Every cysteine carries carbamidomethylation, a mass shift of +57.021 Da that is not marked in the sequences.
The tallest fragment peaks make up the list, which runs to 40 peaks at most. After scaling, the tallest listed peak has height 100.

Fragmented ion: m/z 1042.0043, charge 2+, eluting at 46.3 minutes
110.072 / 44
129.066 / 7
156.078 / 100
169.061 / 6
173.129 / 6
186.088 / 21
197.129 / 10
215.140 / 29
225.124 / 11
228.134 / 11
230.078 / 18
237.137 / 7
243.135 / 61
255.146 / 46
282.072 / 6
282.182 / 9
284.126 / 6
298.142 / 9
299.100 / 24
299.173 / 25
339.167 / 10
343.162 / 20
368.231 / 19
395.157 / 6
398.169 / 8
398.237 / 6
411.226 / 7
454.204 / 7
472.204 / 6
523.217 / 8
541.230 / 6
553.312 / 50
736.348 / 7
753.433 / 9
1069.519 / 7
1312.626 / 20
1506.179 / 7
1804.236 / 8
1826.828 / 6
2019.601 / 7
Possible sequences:
  IELNDSVNENSDTVGQIVH [90%]
Modifications: none
Chemical formula: C86H139N25O35
Theoretical neutral mass: 2081.9865 Da
Precursor mass error: +3.6 ppm
Explained intensity: 73%
Backbone bonds with an ion: 7 of 18
Precursor neutral mass: 2081.994 Da
Fragment matches: imm. H at 110.072; y1 at 156.078; int. GQ at 186.088; a2 at 215.140; b2-H2O at 225.124; int. LN at 228.134; int. ND at 230.078; y2-H2O at 237.137; b2 at 243.135; y2 at 255.146; int. GQI at 299.173; int. LND at 343.162; y3 at 368.231; int. ELND at 472.204; y5 at 553.312; y7 at 753.433; y12 at 1312.626

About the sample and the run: Organism(s): Homo sapiens. For these spectra the fragmentation method was HCD.